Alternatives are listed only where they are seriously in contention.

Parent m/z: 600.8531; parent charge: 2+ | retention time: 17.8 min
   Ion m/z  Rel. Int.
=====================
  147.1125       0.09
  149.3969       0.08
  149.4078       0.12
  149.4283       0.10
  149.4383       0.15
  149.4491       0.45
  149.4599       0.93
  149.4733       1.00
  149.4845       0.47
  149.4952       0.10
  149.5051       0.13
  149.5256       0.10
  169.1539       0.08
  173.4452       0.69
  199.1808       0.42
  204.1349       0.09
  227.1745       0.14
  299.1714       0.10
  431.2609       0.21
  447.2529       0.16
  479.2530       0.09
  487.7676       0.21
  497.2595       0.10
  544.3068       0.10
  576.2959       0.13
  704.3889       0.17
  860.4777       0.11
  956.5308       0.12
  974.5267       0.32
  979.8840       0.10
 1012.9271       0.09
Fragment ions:
y1	147.1125
a2	199.1808
b2	227.1745
y4	447.2529
y9-NH3^2+	479.2530
y9^2+	487.7676
y10^2+	544.3068
y5	576.2959
y6	704.3889
y8	860.4777
y9	974.5267
Candidates, best first:
  IINGVKEAQTK	high
Mods: none
Calculated monoisotopic mass: 1199.6874 Da
Error: +3.5 ppm
Cleavages seen: 7 of 10
Source protein: Lon protease (lon, Q180E4)
Protein's organism: Clostridioides difficile
Stretches of unproven order: G4-V5, A8-T10

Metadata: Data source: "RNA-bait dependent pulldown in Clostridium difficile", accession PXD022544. The biological material was derived from Clostridioides difficile 630. Protease: trypsin. Fragmentation: HCD; instrument: Orbitrap Fusion.